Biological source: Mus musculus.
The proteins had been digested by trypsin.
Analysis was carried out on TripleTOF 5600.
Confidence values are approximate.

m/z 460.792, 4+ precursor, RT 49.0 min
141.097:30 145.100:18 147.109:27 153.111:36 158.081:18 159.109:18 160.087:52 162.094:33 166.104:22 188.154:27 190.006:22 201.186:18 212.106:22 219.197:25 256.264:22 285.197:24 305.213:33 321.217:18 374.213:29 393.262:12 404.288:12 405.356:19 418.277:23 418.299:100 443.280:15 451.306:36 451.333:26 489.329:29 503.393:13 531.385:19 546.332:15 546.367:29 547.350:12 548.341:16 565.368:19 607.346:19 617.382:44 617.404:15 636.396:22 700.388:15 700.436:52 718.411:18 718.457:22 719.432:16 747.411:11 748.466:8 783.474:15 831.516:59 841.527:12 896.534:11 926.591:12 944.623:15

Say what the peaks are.
565.37,y2 +NK[iTRAQ8plex]
636.40,y3 +A
783.47,y4 +F
896.53,y5 +I
418.30,b1 +[iTRAQ8plex]-L
489.33,b2 +A
617.38,b4 +GA
831.52,b6 +TL
944.62,b7 +L
547.35,y2-H2O
548.34,y2-NH3
700.44,b5-H2O
926.59,b7-H2O
305.21,cleaved tag

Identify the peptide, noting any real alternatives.
1. [iTRAQ8plex]-LAGATLLIFANK[iTRAQ8plex] (0.99)

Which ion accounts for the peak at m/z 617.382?
Identity of m/z 617.382: b4 - the first 4 residues (LAGA), charge 1+.